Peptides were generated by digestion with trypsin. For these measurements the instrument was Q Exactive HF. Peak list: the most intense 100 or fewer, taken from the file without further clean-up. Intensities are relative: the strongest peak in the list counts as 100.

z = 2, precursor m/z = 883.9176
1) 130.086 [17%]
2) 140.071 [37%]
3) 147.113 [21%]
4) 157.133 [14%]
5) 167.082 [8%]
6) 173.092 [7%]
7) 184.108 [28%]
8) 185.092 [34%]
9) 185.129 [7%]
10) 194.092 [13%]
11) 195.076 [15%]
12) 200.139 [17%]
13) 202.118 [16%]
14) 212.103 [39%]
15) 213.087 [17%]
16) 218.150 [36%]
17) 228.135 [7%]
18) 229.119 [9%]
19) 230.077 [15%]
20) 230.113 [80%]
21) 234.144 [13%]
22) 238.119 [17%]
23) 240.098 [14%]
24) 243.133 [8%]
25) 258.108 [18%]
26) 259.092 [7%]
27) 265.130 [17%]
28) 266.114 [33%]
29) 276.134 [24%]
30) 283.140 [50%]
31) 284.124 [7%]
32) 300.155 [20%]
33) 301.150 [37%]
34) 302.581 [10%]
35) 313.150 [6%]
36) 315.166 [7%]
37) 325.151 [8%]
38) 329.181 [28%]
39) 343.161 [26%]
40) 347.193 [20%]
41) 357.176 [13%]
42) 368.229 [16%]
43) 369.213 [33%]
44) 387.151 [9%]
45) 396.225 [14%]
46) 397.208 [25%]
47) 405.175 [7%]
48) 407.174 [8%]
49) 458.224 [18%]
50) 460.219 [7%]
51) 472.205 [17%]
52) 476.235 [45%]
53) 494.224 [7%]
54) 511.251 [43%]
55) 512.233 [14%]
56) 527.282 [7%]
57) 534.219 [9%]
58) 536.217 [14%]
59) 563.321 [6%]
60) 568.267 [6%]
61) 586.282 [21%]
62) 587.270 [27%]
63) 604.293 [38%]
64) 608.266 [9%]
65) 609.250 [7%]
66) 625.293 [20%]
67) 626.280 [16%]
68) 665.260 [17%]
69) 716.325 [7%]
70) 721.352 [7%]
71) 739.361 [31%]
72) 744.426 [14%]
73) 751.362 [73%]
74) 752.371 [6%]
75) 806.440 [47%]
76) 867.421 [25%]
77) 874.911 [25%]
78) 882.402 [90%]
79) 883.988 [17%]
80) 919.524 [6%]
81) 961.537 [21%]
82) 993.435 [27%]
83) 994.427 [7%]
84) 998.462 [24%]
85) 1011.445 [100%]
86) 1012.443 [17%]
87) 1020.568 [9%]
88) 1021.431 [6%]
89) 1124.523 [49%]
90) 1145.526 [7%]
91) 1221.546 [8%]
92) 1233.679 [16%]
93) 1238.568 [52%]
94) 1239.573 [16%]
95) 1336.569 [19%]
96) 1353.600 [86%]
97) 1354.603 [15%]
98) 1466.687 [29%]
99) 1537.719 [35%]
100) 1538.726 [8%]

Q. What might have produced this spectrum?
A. QTALDNLEMFQEEAK [99%]

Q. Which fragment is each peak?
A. y1 +K at 147.113, y2 +A at 218.150, y3 +E at 347.193, y4 +E at 476.235, y5 +Q at 604.293, y6 +F at 751.362, y8 +EM at 1011.445, y9 +L at 1124.523, y10 +N at 1238.568, y11 +D at 1353.600, y12 +L at 1466.687, y13 +A at 1537.719, b2 +QT at 230.113, b3 +A at 301.150, y1-NH3 at 130.086, y2-H2O at 200.139, y3-H2O at 329.181, y4-H2O at 458.224, y5-H2O at 586.282, y5-NH3 at 587.270, y8-H2O at 993.435, y10-NH3 at 1221.546, y11-NH3 at 1336.569, b2-H2O at 212.103, b2-NH3 at 213.087, b3-H2O at 283.140, b3-NH3 at 284.124, b4-H2O at 396.225, b4-NH3 at 397.208, b5-H2O at 511.251, b5-NH3 at 512.233, b6-H2O at 625.293, b6-NH3 at 626.280, b7-NH3 at 739.361, b8-H2O at 867.421, b9-H2O at 998.462, b10-H2O at 1145.526, a2 at 202.118, p-H2O++ at 874.911, internal-AL-CO at 157.133, internal-TA at 173.092, internal-AL at 185.129, internal-NL at 228.135, internal-LD at 229.119, internal-DN at 230.077, internal-QE-H2O at 240.098, internal-LE at 243.133, internal-QE at 258.108, internal-EE at 259.092, internal-FQ at 276.134, internal-ALD at 300.155, internal-LDN at 343.161, internal-NLE at 357.176, internal-QEE at 387.151, internal-FQE at 405.175, internal-MFQ at 407.174, internal-DNLE at 472.205, internal-FQEE at 534.219, internal-EMFQ at 536.217, y6 iso1 at 752.371, y8 iso1 at 1012.443, y10 iso1 at 1239.573, y11 iso1 at 1354.603, y13 iso1 at 1538.726

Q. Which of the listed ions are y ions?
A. y1, y2, y3, y4, y5, y6, y8, y9, y10, y11, y12 and y13.

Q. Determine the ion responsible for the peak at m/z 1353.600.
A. What appears at m/z 1353.600 is y11, namely the last 11 residues (DNLEMFQEEAK), charge 1+.

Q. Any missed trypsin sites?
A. There are none.